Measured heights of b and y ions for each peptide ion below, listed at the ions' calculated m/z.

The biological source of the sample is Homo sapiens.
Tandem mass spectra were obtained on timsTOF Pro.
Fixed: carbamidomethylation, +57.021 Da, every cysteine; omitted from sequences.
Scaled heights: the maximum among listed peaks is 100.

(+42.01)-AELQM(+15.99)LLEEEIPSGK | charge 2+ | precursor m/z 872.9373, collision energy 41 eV
Peak: 243.098, Intensity: 13 [b2]
Peak: 291.166, Intensity: 5 [y3]
Peak: 356.182, Intensity: 22 [b3]
Peak: 388.219, Intensity: 100 [y4]
Peak: 484.240, Intensity: 23 [b4]
Peak: 501.303, Intensity: 8 [y5]
Peak: 630.346, Intensity: 20 [y6]
Peak: 631.276, Intensity: 46 [b5]
Peak: 744.360, Intensity: 17 [b6]
Peak: 759.388, Intensity: 15 [y7]
Peak: 857.444, Intensity: 14 [b7]
Peak: 888.431, Intensity: 15 [y8]
Peak: 986.486, Intensity: 22 [b8]
Peak: 1001.515, Intensity: 5 [y9]
Peak: 1114.599, Intensity: 23 [y10]
Peak: 1115.529, Intensity: 12 [b9]
Peak: 1244.572, Intensity: 11 [b10]
Peak: 1261.634, Intensity: 31 [y11]
Peak: 1357.656, Intensity: 9 [b11]
Peak: 1389.693, Intensity: 11 [y12]
Peak: 1502.777, Intensity: 2 [y13]

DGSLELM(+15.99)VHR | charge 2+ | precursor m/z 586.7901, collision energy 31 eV
Peak: 312.178, Intensity: 54 [y2]
Peak: 411.246, Intensity: 26 [y3]
Peak: 502.214, Intensity: 55 [b5]
Peak: 558.282, Intensity: 37 [y4]
Peak: 671.366, Intensity: 87 [y5]
Peak: 800.408, Intensity: 100 [y6]
Peak: 913.492, Intensity: 39 [y7]
Peak: 1000.524, Intensity: 34 [y8]

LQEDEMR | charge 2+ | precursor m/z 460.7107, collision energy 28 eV
Peak: 306.159, Intensity: 15 [y2]
Peak: 435.202, Intensity: 20 [y3]
Peak: 486.219, Intensity: 13 [b4]
Peak: 550.229, Intensity: 17 [y4]
Peak: 679.272, Intensity: 100 [y5]
Peak: 807.330, Intensity: 34 [y6]

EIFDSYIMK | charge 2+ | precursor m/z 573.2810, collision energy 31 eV
Peak: 278.153, Intensity: 96 [y2]
Peak: 554.301, Intensity: 58 [y4]
Peak: 641.333, Intensity: 59 [y5]
Peak: 756.360, Intensity: 100 [y6]
Peak: 903.428, Intensity: 77 [y7]
Peak: 1016.512, Intensity: 38 [y8]

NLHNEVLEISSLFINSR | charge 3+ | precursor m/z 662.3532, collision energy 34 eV
Peak: 365.193, Intensity: 39 [b3]
Peak: 376.194, Intensity: 69 [y3]
Peak: 462.251, Intensity: 42 [y8++]
Peak: 479.236, Intensity: 36 [b4]
Peak: 489.278, Intensity: 33 [y4]
Peak: 583.314, Intensity: 40 [y10++]
Peak: 608.279, Intensity: 79 [b5]
Peak: 636.346, Intensity: 58 [y5]
Peak: 689.390, Intensity: 52 [y12++]
Peak: 707.347, Intensity: 100 [b6]
Peak: 749.430, Intensity: 80 [y6]
Peak: 820.431, Intensity: 40 [b7]
Peak: 836.462, Intensity: 42 [y7]
Peak: 879.463, Intensity: 45 [y15++]
Peak: 923.495, Intensity: 17 [y8]
Peak: 949.474, Intensity: 32 [b8]
Peak: 1036.579, Intensity: 6 [y9]
Peak: 1165.621, Intensity: 19 [y10]
Peak: 1236.622, Intensity: 4 [b11]

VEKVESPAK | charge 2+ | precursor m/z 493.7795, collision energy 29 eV
Peak: 402.235, Intensity: 100 [y4]
Peak: 456.282, Intensity: 57 [b4]
Peak: 531.277, Intensity: 72 [y5]
Peak: 630.346, Intensity: 91 [y6]
Peak: 758.441, Intensity: 23 [y7]
Peak: 840.446, Intensity: 43 [b8]
Peak: 887.483, Intensity: 61 [y8]

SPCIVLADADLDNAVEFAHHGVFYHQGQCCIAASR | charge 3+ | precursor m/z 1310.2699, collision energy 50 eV
Peak: 458.207, Intensity: 36 [b4]
Peak: 557.275, Intensity: 65 [b5]
Peak: 670.359, Intensity: 67 [b6]
Peak: 877.398, Intensity: 100 [y15++]
Peak: 945.928, Intensity: 52 [y16++]
Peak: 1630.225, Intensity: 50 [y29++]

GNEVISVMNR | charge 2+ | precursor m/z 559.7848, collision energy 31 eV
Peak: 289.162, Intensity: 47 [y2]
Peak: 301.114, Intensity: 34 [b3]
Peak: 519.271, Intensity: 37 [y4]
Peak: 606.303, Intensity: 100 [y5]
Peak: 719.387, Intensity: 37 [y6]
Peak: 818.455, Intensity: 17 [y7]
Peak: 947.498, Intensity: 38 [y8]

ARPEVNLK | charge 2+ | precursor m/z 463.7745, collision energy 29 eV
Peak: 228.146, Intensity: 22 [b2]
Peak: 260.197, Intensity: 32 [y2]
Peak: 454.241, Intensity: 52 [b4]
Peak: 473.308, Intensity: 23 [y4]
Peak: 553.309, Intensity: 100 [b5]
Peak: 602.351, Intensity: 16 [y5]
Peak: 667.352, Intensity: 59 [b6]
Peak: 699.404, Intensity: 25 [y6]
Peak: 780.436, Intensity: 27 [b7]

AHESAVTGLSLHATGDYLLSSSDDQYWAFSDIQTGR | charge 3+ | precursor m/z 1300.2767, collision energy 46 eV
Peak: 333.188, Intensity: 100 [y3]
Peak: 461.247, Intensity: 64 [y4]
Peak: 696.331, Intensity: 94 [b7]
Peak: 994.495, Intensity: 82 [y9]
Peak: 1343.638, Intensity: 99 [y11]